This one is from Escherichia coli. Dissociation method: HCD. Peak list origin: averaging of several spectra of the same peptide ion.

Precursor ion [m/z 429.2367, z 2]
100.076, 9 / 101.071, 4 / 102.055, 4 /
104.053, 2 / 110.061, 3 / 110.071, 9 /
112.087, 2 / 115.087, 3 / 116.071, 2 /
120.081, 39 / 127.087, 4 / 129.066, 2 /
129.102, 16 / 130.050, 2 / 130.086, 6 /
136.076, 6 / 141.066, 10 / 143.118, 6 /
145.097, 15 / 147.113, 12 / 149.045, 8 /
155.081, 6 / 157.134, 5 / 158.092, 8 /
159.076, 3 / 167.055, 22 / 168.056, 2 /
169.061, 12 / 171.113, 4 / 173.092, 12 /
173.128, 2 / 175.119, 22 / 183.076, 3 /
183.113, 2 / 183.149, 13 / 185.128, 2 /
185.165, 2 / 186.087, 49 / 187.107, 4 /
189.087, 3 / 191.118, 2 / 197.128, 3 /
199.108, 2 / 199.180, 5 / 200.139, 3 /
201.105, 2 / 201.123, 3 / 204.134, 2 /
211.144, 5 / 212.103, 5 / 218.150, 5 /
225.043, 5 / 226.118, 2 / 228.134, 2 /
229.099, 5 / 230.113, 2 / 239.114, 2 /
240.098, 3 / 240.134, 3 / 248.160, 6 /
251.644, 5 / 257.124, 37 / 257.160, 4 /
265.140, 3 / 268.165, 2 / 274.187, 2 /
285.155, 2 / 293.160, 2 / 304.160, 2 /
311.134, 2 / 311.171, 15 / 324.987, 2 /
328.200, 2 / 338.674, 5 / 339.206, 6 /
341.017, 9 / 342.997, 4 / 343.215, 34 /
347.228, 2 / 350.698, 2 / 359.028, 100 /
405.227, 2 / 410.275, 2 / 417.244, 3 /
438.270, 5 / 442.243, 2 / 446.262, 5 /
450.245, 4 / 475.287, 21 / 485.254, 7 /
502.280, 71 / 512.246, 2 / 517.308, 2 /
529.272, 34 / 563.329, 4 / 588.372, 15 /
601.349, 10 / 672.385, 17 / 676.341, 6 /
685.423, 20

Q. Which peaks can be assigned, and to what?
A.
502.280  y4
186.087  b2
257.124  b3
175.119  y1
672.385  y6
169.061  b2-NH3
601.349  y5
158.092  a2
485.254  y4-NH3
251.644  y4^2
257.160  y2-NH3
240.098  b3-NH3
274.187  y2
268.165  internal AVP
104.053  immonium M
285.155  internal NAV
405.227  y3
112.087  immonium R-NH3
239.114  b3-H2O

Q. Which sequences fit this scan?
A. ANAVPMVR, probability 99%

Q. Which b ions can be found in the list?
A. b2 and b3.

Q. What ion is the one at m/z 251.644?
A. m/z 251.644 is due to y4^2, that is, the last 4 residues (PMVR), charge 2+.